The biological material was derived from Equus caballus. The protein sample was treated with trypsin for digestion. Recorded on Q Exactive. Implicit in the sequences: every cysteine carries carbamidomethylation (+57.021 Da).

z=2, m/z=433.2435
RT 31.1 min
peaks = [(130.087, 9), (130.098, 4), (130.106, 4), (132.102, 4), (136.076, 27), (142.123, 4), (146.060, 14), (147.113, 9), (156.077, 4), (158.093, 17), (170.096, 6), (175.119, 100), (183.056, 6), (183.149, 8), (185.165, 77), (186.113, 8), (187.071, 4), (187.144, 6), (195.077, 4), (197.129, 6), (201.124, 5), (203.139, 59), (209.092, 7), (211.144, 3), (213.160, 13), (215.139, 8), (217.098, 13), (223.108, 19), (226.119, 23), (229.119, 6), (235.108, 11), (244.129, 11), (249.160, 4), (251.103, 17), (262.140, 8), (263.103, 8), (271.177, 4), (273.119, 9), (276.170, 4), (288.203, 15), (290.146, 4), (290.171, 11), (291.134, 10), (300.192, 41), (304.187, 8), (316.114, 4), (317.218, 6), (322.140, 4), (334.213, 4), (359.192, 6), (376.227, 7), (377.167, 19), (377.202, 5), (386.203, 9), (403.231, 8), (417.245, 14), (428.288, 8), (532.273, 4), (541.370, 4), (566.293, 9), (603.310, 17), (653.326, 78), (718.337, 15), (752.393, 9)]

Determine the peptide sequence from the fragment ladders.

Charge 2+ and m/z 433.2435 put the neutral mass of the precursor at 864.472 Da.

The y series is read from the C-terminus and starts from water plus a proton (19.018):
y1 175.119: +156.101 = R
y2 290.146: +115.027 = D
y3 403.231: +113.085 = L/I
y4 566.293: +163.062 = Y
y5 653.326: +87.033 = S
y6 752.393: +99.067 = V
Last y ion to whole peptide (MH+): 113.09 = L/I

b-ion ladder, read starting at the N-terminus, from a single proton (1.007):
b2 213.160: +212.153 = a gap that may be L/I + V (this step gives no order)
b3 300.192: +87.032 = S

The matched peptide is LVSYLDR, calculated mass 864.471 Da. Telling L from I takes more than these masses.

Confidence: 99%
Assignments: 136.076: imm. Y; 158.093: y1-NH3; 175.119: y1; 185.165: a2; 201.124: int LD-CO; 213.160: b2; 223.108: int SY-CO; 229.119: int LD; 251.103: int SY; 273.119: y2-NH3; 290.146: y2; 300.192: b3; 386.203: y3-NH3; 403.231: y3; 566.293: y4; 653.326: y5; 752.393: y6
Probably co-isolated: FDADELR, 2+, precursor 433.21. Ions: 263.103: b2; 288.203: y2; 417.245: y3; 532.273: y4; 603.310: y5; 718.337: y6